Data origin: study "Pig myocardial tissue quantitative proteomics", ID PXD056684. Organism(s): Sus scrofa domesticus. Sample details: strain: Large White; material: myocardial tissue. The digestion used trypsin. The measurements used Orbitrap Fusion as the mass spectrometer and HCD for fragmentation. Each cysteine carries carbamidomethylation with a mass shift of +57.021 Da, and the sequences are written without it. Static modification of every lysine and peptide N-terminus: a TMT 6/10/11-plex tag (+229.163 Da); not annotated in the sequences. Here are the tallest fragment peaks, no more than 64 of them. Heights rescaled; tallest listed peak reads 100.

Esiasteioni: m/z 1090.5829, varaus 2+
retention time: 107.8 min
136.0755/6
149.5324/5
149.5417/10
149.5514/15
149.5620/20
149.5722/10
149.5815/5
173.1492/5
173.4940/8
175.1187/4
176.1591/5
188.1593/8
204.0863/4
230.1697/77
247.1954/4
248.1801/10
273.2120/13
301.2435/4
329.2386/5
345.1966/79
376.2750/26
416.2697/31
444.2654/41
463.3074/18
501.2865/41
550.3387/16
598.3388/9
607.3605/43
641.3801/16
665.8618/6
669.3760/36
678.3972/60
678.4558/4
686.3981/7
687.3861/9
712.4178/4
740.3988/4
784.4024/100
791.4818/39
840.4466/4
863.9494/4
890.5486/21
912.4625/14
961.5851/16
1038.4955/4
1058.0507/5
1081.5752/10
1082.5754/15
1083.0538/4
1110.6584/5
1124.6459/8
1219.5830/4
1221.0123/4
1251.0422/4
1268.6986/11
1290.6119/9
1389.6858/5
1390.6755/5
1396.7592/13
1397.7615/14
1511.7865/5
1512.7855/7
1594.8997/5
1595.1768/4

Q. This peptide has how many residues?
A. It contains 18 residues.

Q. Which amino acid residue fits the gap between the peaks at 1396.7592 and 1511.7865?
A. A gap of 115.0273 fits aspartate (D), residue mass 115.0269.

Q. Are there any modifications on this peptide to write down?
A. Modifications to report: none.

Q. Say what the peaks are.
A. 136.0755 (Imm-Y) | 230.1697 (cleaved tag) | 345.1966 (b1) | 376.2750 (y1) | 416.2697 (a2) | 444.2654 (b2) | 463.3074 (y2) | 501.2865 (b3) | 550.3387 (y3) | 598.3388 (b4) | 607.3605 (y4) | 641.3801 (a5) | 669.3760 (b5) | 678.3972 (y5) | 784.4024 (b6) | 791.4818 (y6) | 840.4466 (y15²⁺) | 890.5486 (y7) | 912.4625 (b7) | 961.5851 (y8) | 1038.4955 (b9-H2O) | 1081.5752 (p-H2O²⁺) | 1124.6459 (y9) | 1219.5830 (b10) | 1268.6986 (y11) | 1290.6119 (b11) | 1389.6858 (b12) | 1396.7592 (y12) | 1397.7615 (y12+i) | 1511.7865 (y13) | 1512.7855 (y13+i)

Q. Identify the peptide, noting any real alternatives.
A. DVGPADQGSYAVIAGSSK (99%)

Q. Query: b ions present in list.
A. b1, b2, b3, b4, b5, b6, b7, b10, b11 and b12.

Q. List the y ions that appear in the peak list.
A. y1, y2, y3, y4, y5, y6, y7, y8, y9, y11, y12, y13 and y15.

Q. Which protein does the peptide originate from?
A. Myosin-binding protein C, cardiac-type (A0A8D1JYK6), residues 144 to 161 (shared; other genes: 23).